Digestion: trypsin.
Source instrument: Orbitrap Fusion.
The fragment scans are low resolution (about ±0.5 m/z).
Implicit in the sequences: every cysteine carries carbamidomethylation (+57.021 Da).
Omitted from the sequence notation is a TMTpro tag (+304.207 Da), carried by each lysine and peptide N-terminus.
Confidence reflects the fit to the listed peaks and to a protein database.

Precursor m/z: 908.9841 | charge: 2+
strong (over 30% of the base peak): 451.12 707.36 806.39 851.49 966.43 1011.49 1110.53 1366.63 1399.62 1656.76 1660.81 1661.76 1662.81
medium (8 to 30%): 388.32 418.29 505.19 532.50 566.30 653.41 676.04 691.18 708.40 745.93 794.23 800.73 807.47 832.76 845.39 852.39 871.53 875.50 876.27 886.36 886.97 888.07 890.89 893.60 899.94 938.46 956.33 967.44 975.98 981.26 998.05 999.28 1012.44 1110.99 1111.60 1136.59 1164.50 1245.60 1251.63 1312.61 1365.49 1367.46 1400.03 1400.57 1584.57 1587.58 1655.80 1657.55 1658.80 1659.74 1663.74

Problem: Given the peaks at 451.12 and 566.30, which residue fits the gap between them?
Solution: For a gap of 115.18, the match is aspartate (D), with residue mass 115.03.

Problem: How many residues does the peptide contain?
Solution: The peptide is 11 residues long.

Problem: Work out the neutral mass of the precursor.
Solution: From (m/z − 1.00728) × 2 we get 1815.954 Da.

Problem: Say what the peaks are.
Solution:
m/z 418.29: b_1
m/z 451.12: y_1
m/z 505.19: b_2
m/z 566.30: y_2
m/z 653.41: y_3
m/z 707.36: b_4
m/z 708.40: b_4 13C
m/z 806.39: b_5
m/z 807.47: b_5 13C
m/z 851.49: y_5
m/z 852.39: y_5 13C
m/z 899.94: prec-H2O++
m/z 938.46: a_6
m/z 966.43: b_6
m/z 967.44: b_6 13C
m/z 1011.49: y_6
m/z 1012.44: y_6 13C
m/z 1110.53: y_7
m/z 1136.59: a_8
m/z 1164.50: b_8
m/z 1251.63: b_9
m/z 1312.61: y_9
m/z 1366.63: b_10
m/z 1367.46: b_10 13C
m/z 1399.62: y_10

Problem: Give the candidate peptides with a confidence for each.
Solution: LSSDVCPTSDK
How sure: very high